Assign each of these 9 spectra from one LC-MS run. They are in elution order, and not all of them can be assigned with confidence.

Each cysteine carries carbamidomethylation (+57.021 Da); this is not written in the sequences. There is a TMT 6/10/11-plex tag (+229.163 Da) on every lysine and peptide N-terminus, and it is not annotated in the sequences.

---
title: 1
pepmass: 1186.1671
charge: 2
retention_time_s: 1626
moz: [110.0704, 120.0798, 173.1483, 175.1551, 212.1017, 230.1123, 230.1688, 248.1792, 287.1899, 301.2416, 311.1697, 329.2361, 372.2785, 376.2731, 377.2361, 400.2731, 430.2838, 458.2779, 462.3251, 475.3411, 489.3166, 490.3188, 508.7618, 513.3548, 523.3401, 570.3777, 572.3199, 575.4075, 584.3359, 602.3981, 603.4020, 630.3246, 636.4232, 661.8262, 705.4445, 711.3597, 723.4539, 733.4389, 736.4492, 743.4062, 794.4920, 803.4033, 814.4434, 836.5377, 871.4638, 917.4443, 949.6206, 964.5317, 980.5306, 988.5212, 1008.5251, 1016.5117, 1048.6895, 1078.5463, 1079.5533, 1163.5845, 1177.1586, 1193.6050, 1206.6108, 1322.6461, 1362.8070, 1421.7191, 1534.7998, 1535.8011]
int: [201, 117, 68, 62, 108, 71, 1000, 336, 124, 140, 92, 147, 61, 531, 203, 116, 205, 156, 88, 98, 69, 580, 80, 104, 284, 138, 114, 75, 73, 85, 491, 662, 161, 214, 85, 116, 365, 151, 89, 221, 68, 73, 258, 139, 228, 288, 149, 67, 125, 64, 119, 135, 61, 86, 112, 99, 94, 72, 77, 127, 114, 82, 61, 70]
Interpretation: VEGDLAGHGQEVLISLFK as its M+1 isotope
Certainty: 99%
Alternatives: none close
Measured neutral mass: 2370.320 Da (M+1 peak)
Peak identities:
110.0704 → imm H
120.0798 → imm F
230.1688 → cleaved tag
301.2416 → a1
329.2361 → b1
376.2731 → y1
430.2838 → a2
458.2779 → b2
523.3401 → y2
630.3246 → b4
636.4232 → y3
661.8262 → b11^2+
705.4445 → y4-H2O
711.3597 → b12^2+
723.4539 → y4
743.4062 → b5
814.4434 → b6
836.5377 → y5
871.4638 → b7
949.6206 → y6
980.5306 → a8
1008.5251 → b8
1048.6895 → y7
1177.1586 → parent-NH3^2+
1193.6050 → b10
1322.6461 → b11
1362.8070 → y10
1421.7191 → b12
1534.7998 → b13
1535.8011 → b13 isotope

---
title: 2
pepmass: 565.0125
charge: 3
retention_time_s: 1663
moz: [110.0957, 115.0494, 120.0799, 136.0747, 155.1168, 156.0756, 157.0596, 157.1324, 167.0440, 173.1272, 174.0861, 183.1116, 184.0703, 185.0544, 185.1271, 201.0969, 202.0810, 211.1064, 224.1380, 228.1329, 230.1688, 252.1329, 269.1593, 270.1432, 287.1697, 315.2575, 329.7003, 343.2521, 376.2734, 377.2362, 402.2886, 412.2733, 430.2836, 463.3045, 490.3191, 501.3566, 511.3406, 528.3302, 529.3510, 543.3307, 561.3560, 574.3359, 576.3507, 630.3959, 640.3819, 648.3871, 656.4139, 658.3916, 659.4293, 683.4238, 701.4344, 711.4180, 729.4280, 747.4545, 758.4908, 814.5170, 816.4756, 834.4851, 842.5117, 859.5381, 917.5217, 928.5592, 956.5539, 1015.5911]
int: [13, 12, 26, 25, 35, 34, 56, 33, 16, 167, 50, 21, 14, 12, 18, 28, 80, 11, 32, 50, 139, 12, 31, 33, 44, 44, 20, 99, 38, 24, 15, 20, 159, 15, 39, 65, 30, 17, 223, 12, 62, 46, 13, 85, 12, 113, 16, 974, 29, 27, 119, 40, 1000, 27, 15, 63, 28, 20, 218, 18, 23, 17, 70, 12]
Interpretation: FLASVSTVLT(-18.01)SK
Certainty: 80%
Alternatives: FIASVSTVLT(-18.01)SK, probability 5%
Measured neutral mass: 1692.016 Da
Peak identities (top candidate):
120.0799 → imm F
230.1688 → cleaved tag
376.2734 → y1
377.2362 → b1
463.3045 → y2
490.3191 → b2
528.3302 → y3-H2O
561.3560 → b3
648.3871 → b4
659.4293 → y4
747.4545 → b5
758.4908 → y5
816.4756 → b6-H2O
834.4851 → b6
842.5117 → y6-NH3
859.5381 → y6
917.5217 → b7-H2O
928.5592 → y7-H2O

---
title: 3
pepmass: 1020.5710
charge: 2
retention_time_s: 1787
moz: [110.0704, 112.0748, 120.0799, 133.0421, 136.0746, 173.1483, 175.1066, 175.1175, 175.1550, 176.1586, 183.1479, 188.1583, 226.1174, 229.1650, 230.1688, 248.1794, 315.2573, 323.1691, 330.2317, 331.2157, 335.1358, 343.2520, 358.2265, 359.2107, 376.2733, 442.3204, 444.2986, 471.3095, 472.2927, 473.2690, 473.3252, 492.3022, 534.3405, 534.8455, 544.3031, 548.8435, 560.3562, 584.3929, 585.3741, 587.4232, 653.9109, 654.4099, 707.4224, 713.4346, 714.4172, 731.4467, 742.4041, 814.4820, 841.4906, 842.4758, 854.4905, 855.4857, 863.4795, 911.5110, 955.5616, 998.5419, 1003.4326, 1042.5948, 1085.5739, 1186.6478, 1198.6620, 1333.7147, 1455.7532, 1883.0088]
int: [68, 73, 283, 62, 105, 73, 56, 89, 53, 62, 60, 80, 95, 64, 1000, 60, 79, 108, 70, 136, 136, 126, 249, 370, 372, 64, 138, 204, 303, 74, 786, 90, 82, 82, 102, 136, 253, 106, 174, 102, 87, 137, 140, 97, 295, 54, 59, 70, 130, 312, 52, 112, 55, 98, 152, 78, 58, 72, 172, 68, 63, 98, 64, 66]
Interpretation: Q(+0.98)IIEQLSSGFFSPK
Certainty: 98%
Alternatives: none close
Measured neutral mass: 2039.127 Da
Peak identities:
120.0799 → imm F
230.1688 → cleaved tag
331.2157 → a1
359.2107 → b1
376.2733 → y1
444.2986 → a2
472.2927 → b2
473.3252 → y2
560.3562 → y3
585.3741 → b3
707.4224 → y4
714.4172 → b4
814.4820 → a5
842.4758 → b5
854.4905 → y5
911.5110 → y6
955.5616 → b6
998.5419 → y7
1042.5948 → b7
1085.5739 → y8
1186.6478 → b9
1198.6620 → y9
1333.7147 → b10
1455.7532 → y11

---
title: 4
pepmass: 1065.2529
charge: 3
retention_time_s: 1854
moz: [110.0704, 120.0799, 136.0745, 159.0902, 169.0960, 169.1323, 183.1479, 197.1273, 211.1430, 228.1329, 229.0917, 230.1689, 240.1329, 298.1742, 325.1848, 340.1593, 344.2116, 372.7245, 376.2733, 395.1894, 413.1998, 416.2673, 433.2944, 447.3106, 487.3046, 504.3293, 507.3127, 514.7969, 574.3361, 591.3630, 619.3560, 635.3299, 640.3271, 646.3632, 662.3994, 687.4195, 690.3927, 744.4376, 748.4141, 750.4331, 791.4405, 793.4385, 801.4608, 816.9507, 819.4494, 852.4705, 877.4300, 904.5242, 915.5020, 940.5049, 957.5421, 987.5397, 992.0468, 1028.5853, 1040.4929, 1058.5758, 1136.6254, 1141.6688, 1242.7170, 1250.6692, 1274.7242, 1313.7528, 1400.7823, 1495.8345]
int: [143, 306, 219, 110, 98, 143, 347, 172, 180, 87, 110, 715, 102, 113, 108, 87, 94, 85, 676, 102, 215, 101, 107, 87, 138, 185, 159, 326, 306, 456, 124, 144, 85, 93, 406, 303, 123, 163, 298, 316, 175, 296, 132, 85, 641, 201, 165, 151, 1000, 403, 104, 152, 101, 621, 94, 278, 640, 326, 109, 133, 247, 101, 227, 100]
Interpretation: SVASIGGNIITASP(+15.99)ISDLNPVFMASGAK as its M+2 isotope
Certainty: 90%
Alternatives: none close
Measured neutral mass: 3192.737 Da (M+2 peak)
Peak identities:
120.0799 → imm F
169.1323 → PV-CO internal
197.1273 → PV internal
228.1329 → NI internal
229.0917 → GGN internal
230.1689 → cleaved tag
325.1848 → LNP internal
376.2733 → y1
416.2673 → b2
447.3106 → y2
487.3046 → b3
504.3293 → y3
574.3361 → b4
591.3630 → y4
662.3994 → y5
687.4195 → b5
744.4376 → b6
793.4385 → y6
801.4608 → b7
915.5020 → b8
940.5049 → y7
1028.5853 → b9
1058.5758 → parent-H2O^3+
1136.6254 → y9
1141.6688 → b10
1242.7170 → b11
1250.6692 → y10
1313.7528 → b12
1400.7823 → b13
1495.8345 → b14-H2O

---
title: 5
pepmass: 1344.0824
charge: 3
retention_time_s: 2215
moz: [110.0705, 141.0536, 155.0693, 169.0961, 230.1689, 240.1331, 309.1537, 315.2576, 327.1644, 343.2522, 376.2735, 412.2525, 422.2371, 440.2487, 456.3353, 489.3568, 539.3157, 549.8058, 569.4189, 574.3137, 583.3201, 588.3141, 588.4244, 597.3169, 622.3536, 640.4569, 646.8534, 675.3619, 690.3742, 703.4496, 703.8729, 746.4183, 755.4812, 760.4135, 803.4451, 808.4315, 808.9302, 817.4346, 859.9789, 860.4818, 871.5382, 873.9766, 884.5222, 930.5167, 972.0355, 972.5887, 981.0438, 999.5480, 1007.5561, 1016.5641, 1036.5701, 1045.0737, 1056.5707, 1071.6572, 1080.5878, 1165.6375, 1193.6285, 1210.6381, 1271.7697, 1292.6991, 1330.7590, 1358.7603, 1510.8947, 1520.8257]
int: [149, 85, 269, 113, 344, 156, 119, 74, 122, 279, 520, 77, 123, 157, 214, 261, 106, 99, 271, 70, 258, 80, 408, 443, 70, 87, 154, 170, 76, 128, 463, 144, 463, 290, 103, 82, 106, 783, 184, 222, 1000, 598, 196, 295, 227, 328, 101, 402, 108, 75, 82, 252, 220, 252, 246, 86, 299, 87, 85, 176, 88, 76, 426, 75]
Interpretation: LLLADEN(+0.98)GHVGGINLLTAGAMAGVPAASLVTPADVIK as its M+2 isotope
Certainty: 90%
Alternatives: none close
Measured neutral mass: 4029.225 Da (M+2 peak)
Peak identities:
110.0705 → imm H
169.0961 → PA internal
230.1689 → cleaved tag
240.1331 → PAA internal
315.2576 → a1
327.1644 → PAAS internal
343.2522 → b1
376.2735 → y1
440.2487 → PAASL internal
456.3353 → b2
489.3568 → y2
539.3157 → PAASLV internal
569.4189 → b3
588.3141 → b9-H2O^2+
588.4244 → y3
597.3169 → b9^2+
640.4569 → b4
646.8534 → b10^2+
675.3619 → b11^2+
703.4496 → y4
703.8729 → b12^2+
755.4812 → b5
760.4135 → b13^2+
808.4315 → b14-H2O^2+
808.9302 → b14-NH3^2+
817.4346 → b14^2+
871.5382 → y6
873.9766 → b15^2+
884.5222 → b6
930.5167 → b16^2+
972.0355 → b17-H2O^2+
972.5887 → y7
981.0438 → b17^2+
999.5480 → b7
1007.5561 → b18-H2O^2+
1016.5641 → b18^2+
1045.0737 → b19^2+
1056.5707 → b8
1071.6572 → y8
1080.5878 → b20^2+
1165.6375 → a9
1193.6285 → b9
1271.7697 → y10
1292.6991 → b10
1510.8947 → y13

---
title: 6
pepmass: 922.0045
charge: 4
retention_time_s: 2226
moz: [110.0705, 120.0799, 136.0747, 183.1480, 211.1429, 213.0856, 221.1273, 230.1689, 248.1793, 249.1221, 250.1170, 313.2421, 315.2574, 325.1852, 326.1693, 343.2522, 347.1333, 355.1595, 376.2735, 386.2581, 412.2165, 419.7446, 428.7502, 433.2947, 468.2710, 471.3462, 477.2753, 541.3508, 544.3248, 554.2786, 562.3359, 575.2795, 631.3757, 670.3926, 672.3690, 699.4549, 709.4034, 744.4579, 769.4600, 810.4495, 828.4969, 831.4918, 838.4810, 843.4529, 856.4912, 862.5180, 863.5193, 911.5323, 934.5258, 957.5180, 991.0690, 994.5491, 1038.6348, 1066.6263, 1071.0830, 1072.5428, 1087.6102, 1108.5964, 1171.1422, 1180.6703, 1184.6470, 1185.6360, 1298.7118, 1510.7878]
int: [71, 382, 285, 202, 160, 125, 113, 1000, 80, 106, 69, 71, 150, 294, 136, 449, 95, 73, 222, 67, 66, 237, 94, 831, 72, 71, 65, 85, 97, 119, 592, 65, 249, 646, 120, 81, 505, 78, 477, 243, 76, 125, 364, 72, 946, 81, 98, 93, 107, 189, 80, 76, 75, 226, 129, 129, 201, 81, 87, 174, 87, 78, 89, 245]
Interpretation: LPTEVSPINYSLCLKPDLLDFTFEGK as its M+1 isotope
Certainty: 99%
Alternatives: none close
Measured neutral mass: 3683.989 Da (M+1 peak)
Peak identities:
120.0799 → imm F
136.0747 → imm Y
183.1480 → PI-CO internal
211.1429 → PI internal
213.0856 → PD internal
221.1273 → FT-CO internal
230.1689 → cleaved tag
249.1221 → FT internal
315.2574 → a1
325.1852 → PIN internal
326.1693 → PDL internal
343.2522 → b1
376.2735 → y1
412.2165 → SPIN internal
433.2947 → y2
471.3462 → LK internal
541.3508 → b3
544.3248 → y3-H2O
554.2786 → PDLLD internal
562.3359 → y3
575.2795 → PINYS internal
631.3757 → CLK internal
670.3926 → b4
709.4034 → y4
744.4579 → LCLK internal
769.4600 → b5
810.4495 → y5
828.4969 → a6
838.4810 → b6-H2O
856.4912 → b6
934.5258 → y12^2+
957.5180 → y6
991.0690 → y13^2+
1038.6348 → a8
1066.6263 → b8
1071.0830 → y14^2+
1072.5428 → y7
1087.6102 → b15^2+
1171.1422 → y16^2+
1180.6703 → b9
1184.6470 → b17-H2O^2+
1185.6360 → y8
1298.7118 → y9
1510.7878 → y11

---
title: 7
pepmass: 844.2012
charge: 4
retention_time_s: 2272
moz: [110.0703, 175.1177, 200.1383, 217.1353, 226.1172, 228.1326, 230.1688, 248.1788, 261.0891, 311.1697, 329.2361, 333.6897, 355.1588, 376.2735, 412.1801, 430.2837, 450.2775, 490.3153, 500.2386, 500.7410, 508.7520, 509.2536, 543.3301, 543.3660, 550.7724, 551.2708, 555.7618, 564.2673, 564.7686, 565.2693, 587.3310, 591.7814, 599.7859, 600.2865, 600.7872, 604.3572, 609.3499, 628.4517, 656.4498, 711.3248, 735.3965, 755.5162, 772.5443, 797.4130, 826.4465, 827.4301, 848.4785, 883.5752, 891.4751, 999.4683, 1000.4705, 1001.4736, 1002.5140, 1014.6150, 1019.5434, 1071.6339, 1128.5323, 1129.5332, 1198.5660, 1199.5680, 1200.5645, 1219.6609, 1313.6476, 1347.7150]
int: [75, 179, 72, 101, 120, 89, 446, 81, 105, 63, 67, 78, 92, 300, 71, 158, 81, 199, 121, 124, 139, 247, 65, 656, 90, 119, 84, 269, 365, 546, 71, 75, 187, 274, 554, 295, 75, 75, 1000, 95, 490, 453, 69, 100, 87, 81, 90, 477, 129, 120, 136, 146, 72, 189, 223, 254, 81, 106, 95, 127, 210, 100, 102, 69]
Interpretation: SLLIVQMGPQEENLMIQSIGNIMNNK as its M+1 isotope
Certainty: 95%
Alternatives: none close
Measured neutral mass: 3372.776 Da (M+1 peak)
Peak identities:
200.1383 → VQ-CO internal
226.1172 → PQ internal
228.1326 → VQ internal
230.1688 → cleaved tag
355.1588 → PQE internal
376.2735 → y1
412.1801 → GPQE internal
430.2837 → b2
490.3153 → y2
543.3660 → b3
587.3310 → y3-NH3
604.3572 → y3
628.4517 → a4
656.4498 → b4
711.3248 → PQEENL internal
735.3965 → y4
755.5162 → b5
848.4785 → y5
883.5752 → b6
1002.5140 → y7-NH3
1014.6150 → b7
1019.5434 → y7
1071.6339 → b8
1219.6609 → y9
1347.7150 → y10

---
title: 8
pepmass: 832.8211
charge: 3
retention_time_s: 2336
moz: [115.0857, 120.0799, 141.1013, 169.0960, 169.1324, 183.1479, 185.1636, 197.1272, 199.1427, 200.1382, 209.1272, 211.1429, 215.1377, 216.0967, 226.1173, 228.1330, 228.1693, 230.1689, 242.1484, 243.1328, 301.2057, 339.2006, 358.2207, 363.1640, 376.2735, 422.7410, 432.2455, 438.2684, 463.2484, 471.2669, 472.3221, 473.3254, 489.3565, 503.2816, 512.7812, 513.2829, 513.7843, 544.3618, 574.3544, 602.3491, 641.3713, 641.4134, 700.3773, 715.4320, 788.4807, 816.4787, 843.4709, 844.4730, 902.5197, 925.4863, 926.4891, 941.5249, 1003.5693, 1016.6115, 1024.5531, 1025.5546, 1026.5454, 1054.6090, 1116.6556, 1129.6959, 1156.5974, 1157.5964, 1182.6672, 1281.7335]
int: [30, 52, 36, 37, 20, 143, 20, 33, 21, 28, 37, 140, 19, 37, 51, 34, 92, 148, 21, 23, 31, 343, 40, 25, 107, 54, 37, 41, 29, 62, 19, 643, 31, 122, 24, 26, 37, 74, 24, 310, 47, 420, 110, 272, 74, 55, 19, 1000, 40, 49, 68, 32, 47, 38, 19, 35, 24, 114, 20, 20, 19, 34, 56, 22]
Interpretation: AMAVLEPLQVVITNFPAPK
Certainty: 99%
Alternatives: none close
Measured neutral mass: 2495.441 Da
Peak identities:
120.0799 → imm F
141.1013 → PA-CO internal
169.0960 → PA internal
183.1479 → PL-CO internal
197.1272 → IT-H2O internal
199.1427 → VV internal
200.1382 → QV-CO internal
211.1429 → PL internal
215.1377 → IT internal
216.0967 → TN internal
228.1330 → QV internal
230.1689 → cleaved tag
242.1484 → LQ internal
243.1328 → LE internal
301.2057 → b1
339.2006 → PLQ internal
363.1640 → TNF internal
376.2735 → y1
432.2455 → b2
438.2684 → PLQV internal
473.3254 → y2
503.2816 → b3
544.3618 → y3
574.3544 → a4
602.3491 → b4
641.4134 → y4
715.4320 → b5
788.4807 → y5
816.4787 → a6
844.4730 → b6
902.5197 → y6
941.5249 → b7
1003.5693 → y7
1054.6090 → b8
1116.6556 → y8
1182.6672 → b9
1281.7335 → b10

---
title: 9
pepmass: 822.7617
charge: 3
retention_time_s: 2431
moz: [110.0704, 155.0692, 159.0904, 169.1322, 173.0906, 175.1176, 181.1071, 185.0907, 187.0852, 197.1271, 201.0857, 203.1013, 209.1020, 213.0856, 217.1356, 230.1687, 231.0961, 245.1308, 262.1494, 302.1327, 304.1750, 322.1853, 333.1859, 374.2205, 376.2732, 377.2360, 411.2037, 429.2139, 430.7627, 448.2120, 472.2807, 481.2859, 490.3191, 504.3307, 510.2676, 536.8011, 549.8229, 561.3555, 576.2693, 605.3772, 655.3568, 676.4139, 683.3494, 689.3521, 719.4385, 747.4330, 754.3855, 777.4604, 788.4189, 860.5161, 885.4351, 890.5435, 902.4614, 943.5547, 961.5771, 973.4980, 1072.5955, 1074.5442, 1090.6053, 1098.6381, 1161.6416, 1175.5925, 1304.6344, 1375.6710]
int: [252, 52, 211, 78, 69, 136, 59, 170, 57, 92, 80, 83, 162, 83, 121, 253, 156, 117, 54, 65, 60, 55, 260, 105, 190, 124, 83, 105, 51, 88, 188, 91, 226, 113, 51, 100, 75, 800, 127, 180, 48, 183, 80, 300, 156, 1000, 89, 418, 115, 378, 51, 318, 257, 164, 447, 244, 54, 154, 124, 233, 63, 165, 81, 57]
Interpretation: FLAWITEAETTANVLQDASR as its M+1 isotope
Certainty: 99%
Alternatives: none close
Measured neutral mass: 2465.263 Da (M+1 peak)
Peak identities:
159.0904 → imm W
173.0906 → TA internal
175.1176 → y1
185.0907 → TT-H2O internal
201.0857 → EA internal
203.1013 → TT internal
213.0856 → TE-H2O internal
230.1687 → cleaved tag
231.0961 → TE internal
262.1494 → y2
302.1327 → TEA internal
333.1859 → y3
377.2360 → b1
448.2120 → y4
490.3191 → b2
561.3555 → b3
576.2693 → y5
689.3521 → y6
719.4385 → a4
747.4330 → b4
788.4189 → y7
860.5161 → b5
885.4351 → y8-NH3
902.4614 → y8
943.5547 → b6-H2O
973.4980 → y9
1072.5955 → b7-H2O
1074.5442 → y10
1090.6053 → b7
1161.6416 → b8
1175.5925 → y11
1304.6344 → y12
1375.6710 → y13

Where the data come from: They suggest casein labelled with tandem mass tags (TMT) and measured in four runs, possibly as a method or standard test. Protein cleavage by trypsin. The technique used to fragment the peptides was HCD.